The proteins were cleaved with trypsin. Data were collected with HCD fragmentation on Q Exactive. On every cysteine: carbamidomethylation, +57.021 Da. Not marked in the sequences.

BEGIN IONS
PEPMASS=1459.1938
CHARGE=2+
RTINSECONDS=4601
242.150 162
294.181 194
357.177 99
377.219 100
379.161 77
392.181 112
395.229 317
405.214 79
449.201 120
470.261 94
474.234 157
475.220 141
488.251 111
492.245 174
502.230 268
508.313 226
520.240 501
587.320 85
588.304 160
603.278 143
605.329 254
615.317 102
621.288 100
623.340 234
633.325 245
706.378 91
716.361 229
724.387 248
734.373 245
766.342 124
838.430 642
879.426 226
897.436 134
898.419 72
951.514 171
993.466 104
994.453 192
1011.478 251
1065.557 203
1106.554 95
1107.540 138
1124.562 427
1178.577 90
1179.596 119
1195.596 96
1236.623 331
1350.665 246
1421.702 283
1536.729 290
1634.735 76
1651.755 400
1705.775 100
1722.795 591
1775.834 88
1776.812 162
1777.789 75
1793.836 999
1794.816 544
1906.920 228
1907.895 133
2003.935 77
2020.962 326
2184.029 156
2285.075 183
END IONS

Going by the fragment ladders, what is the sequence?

With m/z 1459.1938 and charge 2+, the precursor has a neutral mass of 2916.373 Da.

The y series is read from the C-terminus and starts from water plus a proton (19.018):
y2 294.181: +275.163 = a gap that fits F + K (order open)
y3 395.229: +101.048 = T
y4 508.313: +113.084 = L/I
y5 623.340: +115.027 = D
y6 724.387: +101.047 = T
y7 838.430: +114.043 = N
y8 951.514: +113.084 = L/I
y9 1065.557: +114.043 = N
y10 1179.596: +114.039 = N
y11 1236.623: +57.027 = G
y12 1350.665: +114.042 = N
y13 1421.702: +71.037 = A
y14 1536.729: +115.027 = D
y15 1651.755: +115.026 = D
y16 1722.795: +71.040 = A
y17 1793.836: +71.041 = A
y18 1906.920: +113.084 = L/I
y19 2020.962: +114.042 = N
y20 2184.029: +163.067 = Y
y21 2285.075: +101.046 = T
Remainder from the last y ion to MH+: 632.31 = a stretch of undetermined residues

b ladder, read from the N-terminal end, beginning with a proton (1.007):
b? 242.150: +241.143 = a gap that fits L/I + Q (order open)
b? 405.214: +163.064 = Y
b? 520.240: +115.026 = D
b? 633.325: +113.085 = L/I
b? 734.373: +101.048 = T
b? 897.436: +163.063 = Y
b? 1011.478: +114.042 = N
b? 1124.562: +113.084 = L/I
b? 1195.596: +71.034 = A

From these steps alone: (241.143 Da)YDLTYNLAADDANGNNLNTDLT(275.163 Da). Any L could be I.

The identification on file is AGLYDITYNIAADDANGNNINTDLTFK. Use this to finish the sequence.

Gap 241.143 -> AGL (241.143)
Gap 275.163 -> FK (275.163)
Its calculated mass is 2916.378 Da, and the precursor gives 2916.373.

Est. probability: 0.99
Identified fragments: b_3 242.150, y_2 294.181, y_3-H2O 377.219, int(TYN) 379.161, int(LYD) 392.181, y_3 395.229, b_4 405.214, int(GLYD) 449.201, a_5 492.245, b_5-H2O 502.230, y_4 508.313, b_5 520.240, y_5-H2O 605.329, b_6-H2O 615.317, y_5 623.340, b_6 633.325, y_6-H2O 706.378, b_7-H2O 716.361, y_6 724.387, b_7 734.373, y_7 838.430, b_8-H2O 879.426, b_8 897.436, y_8 951.514, b_9-H2O 993.466, b_9-NH3 994.453, b_9 1011.478, y_9 1065.557, b_10-H2O 1106.554, b_10-NH3 1107.540, b_10 1124.562, b_11-NH3 1178.577, y_10 1179.596, b_11 1195.596, y_11 1236.623, y_12 1350.665, y_13 1421.702, y_14 1536.729, y_15-NH3 1634.735, y_15 1651.755, y_16-NH3 1705.775, y_16 1722.795, y_17-H2O 1775.834, y_17-NH3 1776.812, y_17 1793.836, y_18 1906.920, y_19-NH3 2003.935, y_19 2020.962, y_20 2184.029, y_21 2285.075